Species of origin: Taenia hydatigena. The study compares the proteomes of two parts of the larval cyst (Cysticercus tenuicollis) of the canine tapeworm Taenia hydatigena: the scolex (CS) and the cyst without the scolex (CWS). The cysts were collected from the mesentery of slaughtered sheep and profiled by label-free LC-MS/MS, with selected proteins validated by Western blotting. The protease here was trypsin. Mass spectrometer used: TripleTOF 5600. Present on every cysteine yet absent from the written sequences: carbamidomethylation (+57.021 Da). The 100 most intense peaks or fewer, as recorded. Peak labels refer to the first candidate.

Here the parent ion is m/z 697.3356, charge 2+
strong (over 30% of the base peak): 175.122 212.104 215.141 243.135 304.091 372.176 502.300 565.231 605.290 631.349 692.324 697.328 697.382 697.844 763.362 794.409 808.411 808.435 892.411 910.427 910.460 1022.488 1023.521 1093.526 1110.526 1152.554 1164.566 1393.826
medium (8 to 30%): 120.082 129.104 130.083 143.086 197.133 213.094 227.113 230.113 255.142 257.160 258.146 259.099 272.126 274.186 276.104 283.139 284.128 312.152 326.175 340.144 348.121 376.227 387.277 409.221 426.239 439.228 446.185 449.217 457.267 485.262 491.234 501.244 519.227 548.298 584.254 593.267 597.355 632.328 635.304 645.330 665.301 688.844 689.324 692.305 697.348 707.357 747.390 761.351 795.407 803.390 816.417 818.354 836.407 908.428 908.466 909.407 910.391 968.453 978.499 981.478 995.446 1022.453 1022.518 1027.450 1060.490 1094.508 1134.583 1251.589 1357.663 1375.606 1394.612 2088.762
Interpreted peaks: 175.122: y1 +R; 274.186: y2 +V; 387.277: y3 +L; 502.300: y4 +D; 631.349: y5 +E; 794.409: y6 +Y; 908.466: y7 +N; 1022.488: y8 +N; 1093.526: y9 +A; 1164.566: y10 +A; 1251.589: y11 +S; 230.113: b3 +AAS; 257.160: y2-NH3; 212.104: b3-H2O; 283.139: b4-H2O; 795.407: y6 isotope
Call: AASAANNYEDLVR, probability 0.99
Modifications: none | Precursor mass error: -4.8 ppm | Cleavages seen: 11 of 12 | Residues the ladder does not order: none